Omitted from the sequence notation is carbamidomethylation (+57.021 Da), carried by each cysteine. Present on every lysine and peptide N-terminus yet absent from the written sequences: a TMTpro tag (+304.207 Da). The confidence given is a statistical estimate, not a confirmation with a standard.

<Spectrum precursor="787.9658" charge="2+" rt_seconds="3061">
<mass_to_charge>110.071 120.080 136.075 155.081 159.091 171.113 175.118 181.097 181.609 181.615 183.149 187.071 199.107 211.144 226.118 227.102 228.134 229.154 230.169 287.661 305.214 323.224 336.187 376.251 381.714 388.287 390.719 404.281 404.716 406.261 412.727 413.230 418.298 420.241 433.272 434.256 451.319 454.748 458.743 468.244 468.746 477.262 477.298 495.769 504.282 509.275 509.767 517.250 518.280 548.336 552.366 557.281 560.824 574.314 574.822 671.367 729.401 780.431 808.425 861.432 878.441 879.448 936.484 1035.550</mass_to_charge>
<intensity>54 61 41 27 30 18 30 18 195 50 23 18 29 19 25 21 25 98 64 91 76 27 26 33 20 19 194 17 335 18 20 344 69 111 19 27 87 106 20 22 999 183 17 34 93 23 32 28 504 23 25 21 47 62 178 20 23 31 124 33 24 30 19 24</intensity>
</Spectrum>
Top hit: DGPPHQVLVVPL [confident]
Modified residues: only the fixed ones; Formula: C67[13C]7H120N16[15N]2O19; Explained intensity: 51%; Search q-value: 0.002; Source protein: Pre-rRNA-processing protein TSR1 homolog (TSR1, Q2NL82); Residues: 79-90; Neutral mass: 1573.917 Da; Residues whose order the peaks leave open: P11-L12
Explained peaks: 229.154 y(2) +PL; 420.241 b(1) +D; 477.262 b(2) +G; 574.314 b(3) +P; 671.367 b(4) +P; 808.425 b(5) +H; 936.484 b(6) +Q; 468.746 b(6)++; 1035.550 b(7) +V; 518.280 b(7)++; 574.822 b(8)++ +L; 211.144 y(2)-H2O; 509.275 b(7)-H2O++; 509.767 b(7)-NH3++; 780.431 a(5); 155.081 int GP; 228.134 int QV; 110.071 imm(H); 305.214 whole tag

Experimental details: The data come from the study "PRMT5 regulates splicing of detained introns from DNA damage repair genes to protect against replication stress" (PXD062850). Organism(s): Homo sapiens. The study asks why Merkel cell carcinoma cells are sensitive to PRMT5 inhibition. Cells were treated with a PRMT5 inhibitor for 4, 8 or 12 days and profiled by multiplexed TMT proteomics, alongside CRISPR screening and transcriptome analysis of detained intron splicing. For digestion, trypsin was used. Setup: Orbitrap Eclipse, HCD.